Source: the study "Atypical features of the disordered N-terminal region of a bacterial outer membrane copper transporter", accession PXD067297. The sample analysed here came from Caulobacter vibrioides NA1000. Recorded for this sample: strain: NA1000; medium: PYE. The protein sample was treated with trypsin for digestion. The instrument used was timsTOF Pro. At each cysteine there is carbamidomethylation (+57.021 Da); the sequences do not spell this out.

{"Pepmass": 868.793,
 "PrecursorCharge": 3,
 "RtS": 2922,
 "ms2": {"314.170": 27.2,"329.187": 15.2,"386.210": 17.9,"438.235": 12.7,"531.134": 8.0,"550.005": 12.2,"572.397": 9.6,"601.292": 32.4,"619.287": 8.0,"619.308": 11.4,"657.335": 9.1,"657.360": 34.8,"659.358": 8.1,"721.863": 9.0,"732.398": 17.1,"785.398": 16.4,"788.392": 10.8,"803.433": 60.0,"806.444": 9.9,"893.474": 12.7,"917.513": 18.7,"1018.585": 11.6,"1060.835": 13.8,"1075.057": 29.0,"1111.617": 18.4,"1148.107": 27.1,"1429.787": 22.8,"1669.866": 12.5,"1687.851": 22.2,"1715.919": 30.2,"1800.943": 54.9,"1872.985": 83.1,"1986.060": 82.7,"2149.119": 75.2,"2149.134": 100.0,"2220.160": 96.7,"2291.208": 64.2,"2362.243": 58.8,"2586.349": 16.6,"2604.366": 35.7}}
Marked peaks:
y_6: 657.360
y_6 2+: 329.187
y_8 +IF: 917.513
y_9 +T: 1018.585
y_13: 1429.787
y_18: 1872.985
y_19 +I: 1986.060
y_20 +Y: 2149.134
y_20 2+: 1075.057
y_21 +A: 2220.160
y_22 +A: 2291.208
y_23 +A: 2362.243
b_3 +EIA: 314.170
b_6 +AAY: 619.308
b_7 +I: 732.398
b_8 +A: 803.433
b_17: 1687.851
b_18 +I: 1800.943
b_5-H2O: 438.235
b_6-H2O: 601.292
b_16-NH3 2+: 785.398
b_17-H2O: 1669.866
parent: 2604.366
Likeliest peptide: EIAAAYIASGLDPDKATIFPQSAVR
Confidence: confident, 99%
Elemental formula: C117H186N30O37
Monoisotopic mass: 2603.3595 Da
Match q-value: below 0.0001
Protein match: Tryptophan--tRNA ligase (trpS, Q9AC05)
Location: 71-95
Protein's organism: Caulobacter vibrioides
Precursor neutral mass: 2603.357 Da
Order taken from the database: E1-I2, S9-D12, P13-A16, P20-R25